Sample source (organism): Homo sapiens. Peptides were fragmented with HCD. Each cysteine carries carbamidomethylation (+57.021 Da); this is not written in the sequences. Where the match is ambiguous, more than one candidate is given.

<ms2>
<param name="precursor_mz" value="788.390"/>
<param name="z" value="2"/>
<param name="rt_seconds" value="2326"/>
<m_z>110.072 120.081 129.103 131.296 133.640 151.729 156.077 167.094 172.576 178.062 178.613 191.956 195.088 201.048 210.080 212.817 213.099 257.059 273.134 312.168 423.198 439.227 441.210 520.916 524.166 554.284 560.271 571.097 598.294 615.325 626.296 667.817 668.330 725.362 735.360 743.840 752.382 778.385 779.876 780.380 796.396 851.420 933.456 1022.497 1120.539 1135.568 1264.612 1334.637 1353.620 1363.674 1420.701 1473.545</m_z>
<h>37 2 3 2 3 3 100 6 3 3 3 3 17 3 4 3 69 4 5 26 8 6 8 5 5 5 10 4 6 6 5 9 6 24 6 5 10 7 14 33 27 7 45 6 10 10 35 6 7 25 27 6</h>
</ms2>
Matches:
1) AGLTNWHAGNIEVGH (confidence 0.99)
Modifications: none | Chemical formula: C69H102N22O21 | Calculated mass: 1574.7590 Da | Cleavages seen: 10 of 14 | Species: Homo sapiens | Observed mass: 1574.765 Da | Stretches of unproven order: A1-L3, T4-N5, N10-I11
What each peak is: 110.072: imm H; 156.077: y1; 195.088: y2-H2O; 213.099: y2; 312.168: y3; 423.198: y4-H2O; 439.227: b5-H2O; 441.210: y4; 560.271: y10 2+; 626.296: b6-NH3; 667.817: y12 2+; 668.330: y6; 725.362: y7; 752.382: a7; 778.385: y8-H2O; 779.876: p-NH3 2+; 780.380: b7; 796.396: y8; 851.420: b8; 933.456: y9; 1135.568: b11; 1264.612: b12; 1334.637: y12; 1363.674: b13; 1420.701: b14